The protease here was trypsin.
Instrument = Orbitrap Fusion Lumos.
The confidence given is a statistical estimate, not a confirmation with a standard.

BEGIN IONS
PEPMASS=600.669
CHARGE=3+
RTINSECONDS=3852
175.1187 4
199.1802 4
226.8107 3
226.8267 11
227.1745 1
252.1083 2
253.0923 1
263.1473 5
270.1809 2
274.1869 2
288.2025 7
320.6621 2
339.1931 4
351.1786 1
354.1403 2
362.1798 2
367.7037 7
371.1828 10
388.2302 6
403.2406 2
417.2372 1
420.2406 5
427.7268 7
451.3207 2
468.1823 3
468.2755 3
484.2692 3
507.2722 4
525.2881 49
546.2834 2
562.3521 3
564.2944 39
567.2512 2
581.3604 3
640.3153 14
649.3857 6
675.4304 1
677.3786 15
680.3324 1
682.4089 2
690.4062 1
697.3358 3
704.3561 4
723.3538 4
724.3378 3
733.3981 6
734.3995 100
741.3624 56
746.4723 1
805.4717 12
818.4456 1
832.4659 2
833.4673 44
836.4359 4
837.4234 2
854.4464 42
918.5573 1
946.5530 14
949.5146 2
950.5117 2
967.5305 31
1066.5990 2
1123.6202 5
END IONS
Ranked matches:
1) [+304.2071]-DSGLGVLITDHNVR: 99%
Molecular formula: C71[13C]7H131N21[15N]2O25
Matched intensity: 88%
Bonds covered: 13 of 13
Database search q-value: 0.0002
Neutral mass: 1798.985 Da
Explained peaks: {"175.1187": "y(1)", "199.1802": "int LI-CO", "227.1745": "int LI", "252.1083": "int HN", "253.0923": "int DH", "263.1473": "y(4)²⁺", "270.1809": "int LGV", "274.1869": "y(2)", "320.6621": "y(5)²⁺", "351.1786": "int HNV", "354.1403": "int TDH", "362.1798": "y(6)-H2O²⁺", "371.1828": "y(6)²⁺", "388.2302": "y(3)", "420.2406": "b(1)", "427.7268": "y(7)²⁺", "468.1823": "int TDHN", "484.2692": "y(8)²⁺", "507.2722": "b(2)", "525.2881": "y(4)", "546.2834": "b(3)-H2O", "564.2944": "b(3)", "640.3153": "y(5)", "649.3857": "a(4)", "677.3786": "b(4)", "723.3538": "y(6)-H2O", "724.3378": "y(6)-NH3", "734.3995": "b(5)", "741.3624": "y(6)", "805.4717": "a(6)", "833.4673": "b(6)", "836.4359": "y(7)-H2O", "837.4234": "y(7)-NH3", "854.4464": "y(7)", "918.5573": "a(7)", "946.5530": "b(7)", "949.5146": "y(8)-H2O", "950.5117": "y(8)-NH3", "967.5305": "y(8)", "1066.5990": "y(9)", "1123.6202": "y(10)"}